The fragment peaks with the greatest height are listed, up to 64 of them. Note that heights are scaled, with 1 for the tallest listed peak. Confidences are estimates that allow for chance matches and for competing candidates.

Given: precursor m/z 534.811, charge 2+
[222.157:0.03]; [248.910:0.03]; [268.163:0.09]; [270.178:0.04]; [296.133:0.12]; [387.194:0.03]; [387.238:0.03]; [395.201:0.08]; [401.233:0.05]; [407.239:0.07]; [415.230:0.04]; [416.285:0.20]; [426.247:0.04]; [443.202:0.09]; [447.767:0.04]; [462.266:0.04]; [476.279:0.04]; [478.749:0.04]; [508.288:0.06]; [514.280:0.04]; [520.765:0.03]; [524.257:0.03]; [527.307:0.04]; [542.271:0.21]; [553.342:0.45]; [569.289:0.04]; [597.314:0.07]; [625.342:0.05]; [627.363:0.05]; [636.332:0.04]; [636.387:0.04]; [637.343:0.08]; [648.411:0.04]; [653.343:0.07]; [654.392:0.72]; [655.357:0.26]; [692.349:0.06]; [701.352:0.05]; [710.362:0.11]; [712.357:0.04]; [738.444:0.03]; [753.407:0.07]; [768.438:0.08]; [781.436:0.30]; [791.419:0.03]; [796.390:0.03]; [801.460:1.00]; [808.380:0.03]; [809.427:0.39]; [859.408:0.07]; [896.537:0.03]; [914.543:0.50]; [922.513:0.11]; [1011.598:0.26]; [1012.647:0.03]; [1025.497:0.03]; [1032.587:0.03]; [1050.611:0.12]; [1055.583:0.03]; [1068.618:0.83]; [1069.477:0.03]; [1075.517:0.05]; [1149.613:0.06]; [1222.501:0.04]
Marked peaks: 416.285 is y4; 553.342 is y5; 654.392 is y6; 801.460 is y7; 401.233 is y7²⁺; 914.543 is y8; 1011.598 is y9; 268.163 is b3; 415.230 is b4; 653.343 is b6; 710.362 is b7; 809.427 is b8; 922.513 is b9; 636.387 is y6-H2O; 896.537 is y8-H2O; 692.349 is b7-H2O; 791.419 is b8-H2O; 387.238 is a4; 625.342 is a6; 781.436 is a8; 1068.618 is precursor; 296.133 is THG internal; 395.201 is THGV internal; 407.239 is HGVI internal; 443.202 is FTHG internal
Ranked matches: {"GPLFTHGVIK": "firm"}
Modified residues: none | Calculated monoisotopic mass: 1067.6128 Da | Cleavages seen: 9 of 9 | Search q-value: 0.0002 | From protein: NAD-dependent malic enzyme, mitochondrial (Me2, Q99KE1) | Location: 396-405 | Observed mass: 1067.607 Da | Peptide ends: one end was not made by the enzyme | Residues the ladder does not order: none

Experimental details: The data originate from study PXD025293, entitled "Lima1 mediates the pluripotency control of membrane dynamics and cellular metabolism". The sample originates from Mus musculus. Sample details: treatment: proximity-dependent biotinylation of Lima1 interactors; extract: anti-biotin antibody enrichment of biotinylated peptides. The digesting enzyme was trypsin. Acquisition was done on timsTOF Pro. Fragment peaks have been charge-reduced to 1+ wherever their charge could be determined.